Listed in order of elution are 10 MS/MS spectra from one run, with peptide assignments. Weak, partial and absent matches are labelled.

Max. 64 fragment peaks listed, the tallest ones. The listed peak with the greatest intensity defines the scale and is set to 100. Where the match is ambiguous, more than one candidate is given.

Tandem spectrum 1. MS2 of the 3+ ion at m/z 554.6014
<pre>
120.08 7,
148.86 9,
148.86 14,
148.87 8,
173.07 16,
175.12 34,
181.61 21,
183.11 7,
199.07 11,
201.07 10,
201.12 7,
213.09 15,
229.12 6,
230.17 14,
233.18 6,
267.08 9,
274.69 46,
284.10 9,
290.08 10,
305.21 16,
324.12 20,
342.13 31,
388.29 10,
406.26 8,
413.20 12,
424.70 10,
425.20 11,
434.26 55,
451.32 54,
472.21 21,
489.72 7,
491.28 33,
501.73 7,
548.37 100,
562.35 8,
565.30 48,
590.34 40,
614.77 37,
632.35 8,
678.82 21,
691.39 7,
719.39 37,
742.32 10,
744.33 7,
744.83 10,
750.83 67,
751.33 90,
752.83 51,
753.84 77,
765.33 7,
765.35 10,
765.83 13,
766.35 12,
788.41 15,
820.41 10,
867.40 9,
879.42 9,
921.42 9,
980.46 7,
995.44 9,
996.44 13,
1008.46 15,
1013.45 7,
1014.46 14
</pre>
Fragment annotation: 175.12 is y1 +R; 632.35 is y5; 472.21 is y7²⁺ +C[Carbamidomethyl]E[Cation:Na]; 614.77 is y10²⁺ +GVE; 434.26 is b1 +[TMTpro]-E; 491.28 is b2 +G; 590.34 is b3 +V; 719.39 is b4 +E; 879.42 is b5 +C[Carbamidomethyl]; 766.35 is y6-NH3; 406.26 is a1; 562.35 is a3; 691.39 is a4; 305.21 is tag ion
Best match: [TMTpro]-EGVEC[Carbamidomethyl]EVINMR + a sodium ion in place of a proton (+21.982 Da) (site open)
Certainty: 90%
Competing matches: n/a

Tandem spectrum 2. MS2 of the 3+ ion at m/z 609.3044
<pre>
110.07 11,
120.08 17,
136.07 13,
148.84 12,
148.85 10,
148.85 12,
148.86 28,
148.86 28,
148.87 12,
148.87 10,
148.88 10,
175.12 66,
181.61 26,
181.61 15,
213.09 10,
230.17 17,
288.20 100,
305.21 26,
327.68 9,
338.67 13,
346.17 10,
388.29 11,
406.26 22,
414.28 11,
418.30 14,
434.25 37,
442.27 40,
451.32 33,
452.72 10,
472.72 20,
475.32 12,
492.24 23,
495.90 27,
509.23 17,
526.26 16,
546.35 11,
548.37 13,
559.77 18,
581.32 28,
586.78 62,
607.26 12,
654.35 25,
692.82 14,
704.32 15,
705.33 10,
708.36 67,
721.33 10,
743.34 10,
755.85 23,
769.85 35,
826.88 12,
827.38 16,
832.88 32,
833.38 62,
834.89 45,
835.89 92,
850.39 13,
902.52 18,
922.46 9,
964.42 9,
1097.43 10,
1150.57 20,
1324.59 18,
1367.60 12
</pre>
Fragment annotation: none
Best match: unassigned

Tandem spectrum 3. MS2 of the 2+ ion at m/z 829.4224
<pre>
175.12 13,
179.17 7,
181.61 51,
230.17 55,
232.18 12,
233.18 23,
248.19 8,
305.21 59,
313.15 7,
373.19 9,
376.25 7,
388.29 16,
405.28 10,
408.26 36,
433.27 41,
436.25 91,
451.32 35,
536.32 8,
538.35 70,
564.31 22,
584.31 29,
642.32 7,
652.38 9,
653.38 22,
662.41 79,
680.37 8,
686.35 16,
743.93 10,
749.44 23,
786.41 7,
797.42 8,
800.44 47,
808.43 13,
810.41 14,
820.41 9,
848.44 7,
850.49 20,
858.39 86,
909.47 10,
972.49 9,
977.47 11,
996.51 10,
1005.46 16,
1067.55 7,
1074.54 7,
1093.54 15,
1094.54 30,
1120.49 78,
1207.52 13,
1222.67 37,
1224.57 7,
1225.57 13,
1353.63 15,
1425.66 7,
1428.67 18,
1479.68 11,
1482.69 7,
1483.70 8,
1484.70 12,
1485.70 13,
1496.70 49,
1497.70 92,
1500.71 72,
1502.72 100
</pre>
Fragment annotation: 175.12 is y1 +R; 584.31 is y5; 810.41 is y7 +PE; 1093.54 is y9 +PW; 1224.57 is y10 +M; 433.27 is b1 +[TMTpro]-Q; 564.31 is b2 +M; 405.28 is a1; 536.32 is a2; 820.41 is precursor-NH3²⁺; 305.21 is tag ion; 1094.54 is y9 M+1; 1225.57 is y10 M+1
Best match: [TMTpro]-QMPWPEPQSPR with an M+1 precursor
Certainty: 50%
Competing matches: [TMTpro]-PEEESEDSK[TMTpro], probability 5%
The fragments do not clearly separate these candidates.

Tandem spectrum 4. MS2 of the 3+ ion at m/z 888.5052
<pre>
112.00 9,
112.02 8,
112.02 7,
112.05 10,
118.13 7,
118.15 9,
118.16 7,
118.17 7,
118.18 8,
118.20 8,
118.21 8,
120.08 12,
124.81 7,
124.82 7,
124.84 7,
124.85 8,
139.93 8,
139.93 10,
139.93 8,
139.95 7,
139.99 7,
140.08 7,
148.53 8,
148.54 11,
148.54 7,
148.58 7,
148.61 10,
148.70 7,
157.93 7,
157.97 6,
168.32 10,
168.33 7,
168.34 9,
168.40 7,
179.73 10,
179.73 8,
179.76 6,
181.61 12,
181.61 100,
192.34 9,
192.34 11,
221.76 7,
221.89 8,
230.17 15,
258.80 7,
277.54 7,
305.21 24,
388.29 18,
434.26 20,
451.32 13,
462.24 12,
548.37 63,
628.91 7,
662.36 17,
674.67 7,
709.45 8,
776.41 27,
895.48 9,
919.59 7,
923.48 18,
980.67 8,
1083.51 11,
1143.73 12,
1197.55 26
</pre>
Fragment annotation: 451.32 is y1 +K[TMTpro]; 548.37 is y2 +P; 980.67 is y3 +K[TMTpro]; 1143.73 is y4 +Y; 628.91 is y5²⁺ +I; 434.26 is b1 +[TMTpro]-E; 662.36 is b3 +LD; 776.41 is b4 +N; 923.48 is b5 +F; 1083.51 is b6 +C[Carbamidomethyl]; 1197.55 is b7 +N; 895.48 is a5; 709.45 is IYK[TMTpro] internal; 919.59 is PIIYK[TMTpro] internal; 120.08 is immonium F; 305.21 is tag ion
Best match: [TMTpro]-ELDNFC[Carbamidomethyl]NPIIYK[TMTpro]PK[TMTpro]
Certainty: 99%
Competing matches: n/a
Modifications: a TMTpro tag on the N-terminus, carbamidomethylation on C6, a TMTpro tag on K12 and a TMTpro tag on K14 | Theoretical neutral mass: 2662.4974 Da | Backbone bonds with an ion: 11 of 13

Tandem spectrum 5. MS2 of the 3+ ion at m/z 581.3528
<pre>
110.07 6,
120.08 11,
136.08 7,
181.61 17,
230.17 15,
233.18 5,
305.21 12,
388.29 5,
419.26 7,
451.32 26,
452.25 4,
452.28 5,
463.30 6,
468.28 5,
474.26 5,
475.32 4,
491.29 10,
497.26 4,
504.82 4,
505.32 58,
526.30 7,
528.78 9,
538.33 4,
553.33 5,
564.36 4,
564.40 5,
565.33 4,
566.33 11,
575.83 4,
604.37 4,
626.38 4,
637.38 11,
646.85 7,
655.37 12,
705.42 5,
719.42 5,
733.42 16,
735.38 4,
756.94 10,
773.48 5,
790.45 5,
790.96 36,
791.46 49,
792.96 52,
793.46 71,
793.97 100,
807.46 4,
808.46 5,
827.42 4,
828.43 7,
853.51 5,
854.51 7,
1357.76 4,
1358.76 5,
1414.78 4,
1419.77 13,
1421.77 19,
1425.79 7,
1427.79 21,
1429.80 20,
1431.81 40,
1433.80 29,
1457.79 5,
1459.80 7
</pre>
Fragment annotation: none
Best match: not identified

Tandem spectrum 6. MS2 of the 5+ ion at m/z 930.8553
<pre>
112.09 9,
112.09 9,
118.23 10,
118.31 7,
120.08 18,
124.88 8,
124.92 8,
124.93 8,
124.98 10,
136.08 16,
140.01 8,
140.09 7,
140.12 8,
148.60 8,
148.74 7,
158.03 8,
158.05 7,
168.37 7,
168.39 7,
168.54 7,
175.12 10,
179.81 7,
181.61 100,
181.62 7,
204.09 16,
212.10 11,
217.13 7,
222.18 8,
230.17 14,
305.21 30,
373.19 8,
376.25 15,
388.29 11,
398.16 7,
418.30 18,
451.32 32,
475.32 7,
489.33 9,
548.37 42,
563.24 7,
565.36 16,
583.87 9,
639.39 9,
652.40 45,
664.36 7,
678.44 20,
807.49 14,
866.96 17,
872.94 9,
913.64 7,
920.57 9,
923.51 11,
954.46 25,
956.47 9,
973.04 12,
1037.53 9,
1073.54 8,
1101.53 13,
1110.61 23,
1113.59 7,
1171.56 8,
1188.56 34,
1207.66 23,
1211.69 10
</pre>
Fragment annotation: 451.32 is y1 +K[TMTpro]; 548.37 is y2 +P; 583.87 is y5²⁺ +EGK[TMTpro]; 866.96 is y9²⁺; 923.51 is y10²⁺ +L; 973.04 is y11²⁺ +V; 418.30 is b1 +[TMTpro]-I; 954.46 is b5; 1101.53 is b6 +F; 1188.56 is b7 +S; 639.39 is y6-NH3²⁺; 1073.54 is a6; 120.08 is immonium F; 136.08 is immonium Y; 305.21 is tag ion
Best match: [TMTpro]-INC[Carbamidomethyl]FDFSPN[Deamidated]GETVISSSDDDSIVLYDC[Carbamidomethyl]QEGK[TMTpro]PK[TMTpro]
Certainty: 90%
Competing matches: n/a
Modifications: a TMTpro tag on the N-terminus, carbamidomethylation on C3, deamidation on N9, carbamidomethylation on C27, a TMTpro tag on K31 and a TMTpro tag on K33 | Theoretical neutral mass: 4649.2611 Da | Backbone bonds with an ion: 10 of 32

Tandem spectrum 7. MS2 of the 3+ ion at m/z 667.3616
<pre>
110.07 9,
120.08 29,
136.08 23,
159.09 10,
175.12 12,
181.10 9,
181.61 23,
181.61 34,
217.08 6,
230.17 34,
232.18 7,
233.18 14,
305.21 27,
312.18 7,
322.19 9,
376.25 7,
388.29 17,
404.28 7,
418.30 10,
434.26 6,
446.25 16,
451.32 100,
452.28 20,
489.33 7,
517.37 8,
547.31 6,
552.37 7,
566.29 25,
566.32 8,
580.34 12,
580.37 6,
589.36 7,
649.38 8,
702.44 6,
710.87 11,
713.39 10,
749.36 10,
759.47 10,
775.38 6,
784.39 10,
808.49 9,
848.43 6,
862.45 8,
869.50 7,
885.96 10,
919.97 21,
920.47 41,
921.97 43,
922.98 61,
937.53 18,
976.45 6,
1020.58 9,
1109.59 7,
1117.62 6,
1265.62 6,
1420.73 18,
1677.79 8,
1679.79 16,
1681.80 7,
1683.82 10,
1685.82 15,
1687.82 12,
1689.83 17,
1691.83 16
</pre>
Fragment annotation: 451.32 is y1 +K[TMTpro]; 580.37 is y2 +E; 869.50 is y5 +FAA; 710.87 is y10²⁺; 452.28 is b1 +[TMTpro]-F; 580.34 is b2 +Q; 120.08 is immonium F; 305.21 is tag ion
Best match: [TMTpro]-FQPLFGDFAAEK[TMTpro] plus a sodium ion in place of a proton (+21.982 Da), site not determined
Certainty: 90%
Competing matches: n/a

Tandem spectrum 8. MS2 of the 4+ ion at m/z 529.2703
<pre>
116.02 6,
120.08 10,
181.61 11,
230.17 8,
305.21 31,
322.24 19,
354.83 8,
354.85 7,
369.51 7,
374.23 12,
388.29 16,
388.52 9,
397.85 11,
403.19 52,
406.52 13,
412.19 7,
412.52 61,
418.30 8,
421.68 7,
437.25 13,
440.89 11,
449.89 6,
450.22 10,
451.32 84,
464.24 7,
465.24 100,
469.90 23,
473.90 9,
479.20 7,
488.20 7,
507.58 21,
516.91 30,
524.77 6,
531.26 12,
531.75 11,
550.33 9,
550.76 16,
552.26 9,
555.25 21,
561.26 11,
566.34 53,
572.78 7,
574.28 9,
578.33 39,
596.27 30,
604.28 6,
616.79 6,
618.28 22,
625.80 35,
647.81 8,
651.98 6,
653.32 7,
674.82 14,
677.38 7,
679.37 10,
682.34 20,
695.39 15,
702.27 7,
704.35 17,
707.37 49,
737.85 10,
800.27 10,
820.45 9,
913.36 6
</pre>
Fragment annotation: 451.32 is y1 +K[TMTpro]; 566.34 is y2 +D; 695.39 is y3 +E; 574.28 is y7²⁺; 647.81 is y8²⁺ +F; 704.35 is y9²⁺ +L; 465.24 is b1 +[TMTpro]-C[Carbamidomethyl]; 578.33 is b2 +L; 707.37 is b3 +E; 820.45 is b4 +L; 677.38 is y3-H2O; 437.25 is a1; 550.33 is a2; 679.37 is a3; 524.77 is precursor-H2O⁴⁺; 120.08 is immonium F; 305.21 is tag ion
Best match: [TMTpro]-C[Carbamidomethyl]LELFTELAEDK[TMTpro], carrying a calcium ion in place of two protons (+37.947 Da) at an undetermined site
Certainty: 90%
Competing matches: n/a

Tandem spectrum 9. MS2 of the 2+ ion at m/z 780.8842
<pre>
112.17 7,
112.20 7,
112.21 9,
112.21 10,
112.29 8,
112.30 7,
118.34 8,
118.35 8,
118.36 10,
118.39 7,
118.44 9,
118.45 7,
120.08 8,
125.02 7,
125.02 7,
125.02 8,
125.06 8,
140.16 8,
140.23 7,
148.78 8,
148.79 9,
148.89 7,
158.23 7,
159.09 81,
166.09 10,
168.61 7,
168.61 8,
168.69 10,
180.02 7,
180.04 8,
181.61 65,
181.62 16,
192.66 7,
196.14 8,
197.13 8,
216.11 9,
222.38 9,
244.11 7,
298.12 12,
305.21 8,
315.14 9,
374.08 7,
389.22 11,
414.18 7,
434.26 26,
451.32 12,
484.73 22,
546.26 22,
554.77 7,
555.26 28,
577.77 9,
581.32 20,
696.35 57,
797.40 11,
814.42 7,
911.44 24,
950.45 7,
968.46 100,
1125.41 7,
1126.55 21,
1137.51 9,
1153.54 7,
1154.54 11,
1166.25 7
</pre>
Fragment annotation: 166.09 is y1 +F; 434.26 is b1 +[TMTpro]-E; 581.32 is b2 +F; 696.35 is b3 +D; 797.40 is b4 +T; 911.44 is b5 +N; 968.46 is b6 +G; 1154.54 is b7 +W; 389.22 is y3-H2O; 950.45 is b6-H2O; 1137.51 is b7-NH3; 1126.55 is a7; 216.11 is GW-CO internal; 244.11 is GW internal; 315.14 is WQ internal; 120.08 is immonium F; 159.09 is immonium W; 305.21 is tag ion
Best match: [TMTpro]-EFDTNGWQLF
Certainty: 99%
Competing matches: n/a
Modifications: a TMTpro tag on the N-terminus | Theoretical neutral mass: 1559.7581 Da | Backbone bonds with an ion: 8 of 9

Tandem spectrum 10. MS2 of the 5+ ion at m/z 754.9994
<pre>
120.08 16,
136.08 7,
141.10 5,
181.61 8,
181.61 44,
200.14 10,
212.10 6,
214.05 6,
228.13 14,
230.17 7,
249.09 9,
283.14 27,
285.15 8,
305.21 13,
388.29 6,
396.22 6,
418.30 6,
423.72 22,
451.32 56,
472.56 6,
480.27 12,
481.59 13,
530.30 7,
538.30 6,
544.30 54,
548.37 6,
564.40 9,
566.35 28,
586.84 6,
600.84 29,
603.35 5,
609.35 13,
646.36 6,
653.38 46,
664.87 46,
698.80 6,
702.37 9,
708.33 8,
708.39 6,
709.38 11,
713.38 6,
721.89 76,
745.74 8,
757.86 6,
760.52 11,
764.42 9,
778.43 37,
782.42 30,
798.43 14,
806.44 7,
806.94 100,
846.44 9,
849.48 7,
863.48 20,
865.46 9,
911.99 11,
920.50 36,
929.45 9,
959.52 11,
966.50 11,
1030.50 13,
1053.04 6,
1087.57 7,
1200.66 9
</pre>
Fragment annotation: 451.32 is y1 +K[TMTpro]; 566.35 is y2 +D; 653.38 is y3 +S; 782.42 is y4 +E; 929.45 is y5 +M[Oxidation]; 1030.50 is y6 +T; 709.38 is b3 +[TMTpro]-FQE; 846.44 is b4 +H; 423.72 is b4²⁺; 959.52 is b5 +L; 480.27 is b5²⁺; 1087.57 is b6 +Q; 544.30 is b6²⁺; 1200.66 is b7 +L; 600.84 is b7²⁺; 664.87 is b8²⁺ +Q; 721.89 is b9²⁺ +N; 778.43 is b10²⁺ +L; 806.94 is b11²⁺ +G; 863.48 is b12²⁺ +I; 920.50 is b13²⁺ +N; 865.46 is y5-CH4SO; 966.50 is y6-CH4SO; 798.43 is b11-NH3²⁺; 911.99 is b13-NH3²⁺; 200.14 is NL-CO internal; 212.10 is NP internal; 228.13 is NL internal; 249.09 is TM[Oxidation] internal; 283.14 is NPA internal; 285.15 is NLG internal; 396.22 is INPA internal; 120.08 is immonium F; 305.21 is tag ion
Best match: [TMTpro]-FQEHLQLQNLGINPANIGFSTLTM[Oxidation]ESDK[TMTpro] with an M+1 precursor
Certainty: 98%
Competing matches: n/a
Modifications: a TMTpro tag on the N-terminus, oxidation on M24 and a TMTpro tag on K28 | Theoretical neutral mass: 3768.9642 Da | Backbone bonds with an ion: 17 of 27

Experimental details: The sample was sourced from Homo sapiens. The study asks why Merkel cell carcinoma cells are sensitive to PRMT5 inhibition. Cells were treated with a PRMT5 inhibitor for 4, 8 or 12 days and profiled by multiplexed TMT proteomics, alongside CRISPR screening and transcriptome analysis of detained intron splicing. Sample conditions: material: Merkel cell carcinoma cells. Digestion of the proteins employed trypsin. The measurements used Orbitrap Eclipse as the mass spectrometer and HCD for fragmentation.